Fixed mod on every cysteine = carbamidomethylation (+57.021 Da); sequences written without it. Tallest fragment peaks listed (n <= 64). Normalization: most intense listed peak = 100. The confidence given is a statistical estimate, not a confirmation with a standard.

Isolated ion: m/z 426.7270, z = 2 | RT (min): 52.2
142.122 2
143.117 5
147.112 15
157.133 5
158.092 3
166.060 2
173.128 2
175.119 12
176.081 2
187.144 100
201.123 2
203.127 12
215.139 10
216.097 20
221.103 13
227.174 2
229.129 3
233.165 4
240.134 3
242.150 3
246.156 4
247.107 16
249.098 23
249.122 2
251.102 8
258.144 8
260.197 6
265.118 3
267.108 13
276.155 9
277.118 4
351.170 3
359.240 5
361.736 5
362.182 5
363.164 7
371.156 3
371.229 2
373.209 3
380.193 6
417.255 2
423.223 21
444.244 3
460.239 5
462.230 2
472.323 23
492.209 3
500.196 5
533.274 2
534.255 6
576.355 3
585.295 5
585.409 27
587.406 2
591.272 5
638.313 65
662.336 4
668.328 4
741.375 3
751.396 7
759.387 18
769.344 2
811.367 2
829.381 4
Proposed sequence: TLSQFEK
Certainty: near certain, 98%
Calculated monoisotopic mass: 851.4389 Da | Error: +0.7 ppm | Intensity explained: 49% | Bond coverage: 5 of 6 | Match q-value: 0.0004 | Protein: Transcriptional regulator (B9G79_06345, A0A1Z3N6W0) | Protein's organism: Bdellovibrio bacteriovorus | Neutral mass: 851.439 Da
Peaks accounted for: 147.11 y1, 173.13 internal LS-CO, 187.14 a2, 201.12 internal LS, 215.14 b2, 216.10 internal SQ, 249.12 internal FE-CO, 258.14 y2-H2O, 276.16 y2, 277.12 internal FE, 363.16 internal SQF, 423.22 y3, 492.21 internal SQFE, 533.27 y4-H2O, 534.26 y4-NH3, 638.31 y5, 751.40 y6

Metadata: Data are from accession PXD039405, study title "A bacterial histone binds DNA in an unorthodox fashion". The sample: organism: Bdellovibrio bacteriovorus; material: cells; extract: whole cell extract; method: Q Exactive, HCD, 120 min gradient. Protein cleavage by trypsin. Fragmentation = HCD.